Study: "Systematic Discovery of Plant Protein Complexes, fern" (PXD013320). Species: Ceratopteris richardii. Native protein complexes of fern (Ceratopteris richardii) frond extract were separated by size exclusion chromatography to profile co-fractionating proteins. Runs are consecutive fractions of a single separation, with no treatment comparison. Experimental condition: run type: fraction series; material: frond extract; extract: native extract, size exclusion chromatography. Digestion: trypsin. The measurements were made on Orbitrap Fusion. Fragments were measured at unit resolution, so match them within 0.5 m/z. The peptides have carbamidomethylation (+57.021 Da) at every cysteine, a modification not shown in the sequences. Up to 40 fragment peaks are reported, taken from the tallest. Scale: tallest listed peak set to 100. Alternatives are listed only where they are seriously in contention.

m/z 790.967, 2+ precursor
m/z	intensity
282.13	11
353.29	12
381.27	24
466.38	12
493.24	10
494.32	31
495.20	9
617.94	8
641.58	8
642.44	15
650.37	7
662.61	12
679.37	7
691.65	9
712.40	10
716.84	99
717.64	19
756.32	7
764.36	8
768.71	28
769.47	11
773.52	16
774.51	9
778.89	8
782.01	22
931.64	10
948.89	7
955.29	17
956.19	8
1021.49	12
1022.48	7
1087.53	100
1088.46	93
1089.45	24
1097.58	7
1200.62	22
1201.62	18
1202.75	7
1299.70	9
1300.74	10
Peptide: PAIVLPQLVDSSTLK
Match probability: 0.90
PTMs: none | Formula: C72H125N17O22 | Calculated mass: 1579.9185 Da | Share of listed intensity explained: 38% | Backbone bonds with an ion: 4 of 14 | Species: Ceratopteris richardii
Interpreted peaks:
282.13	11	b3
353.29	12	a4
381.27	24	b4
466.38	12	a5
493.24	10	none
494.32	31	b5
495.20	9	b5 M+1
617.94	8	none
641.58	8	y12-18^2
642.44	15	none
650.37	7	none
662.61	12	none
679.37	7	none
691.65	9	none
712.40	10	none
716.84	99	none
717.64	19	none
756.32	7	none
764.36	8	none
768.71	28	none
769.47	11	none
773.52	16	none
774.51	9	none
778.89	8	none
782.01	22	prec-18^2
931.64	10	b9
948.89	7	none
955.29	17	none
956.19	8	none
1021.49	12	none
1022.48	7	none
1087.53	100	y10
1088.46	93	none
1089.45	24	none
1097.58	7	none
1200.62	22	y11
1201.62	18	y11 M+1
1202.75	7	none
1299.70	9	y12
1300.74	10	none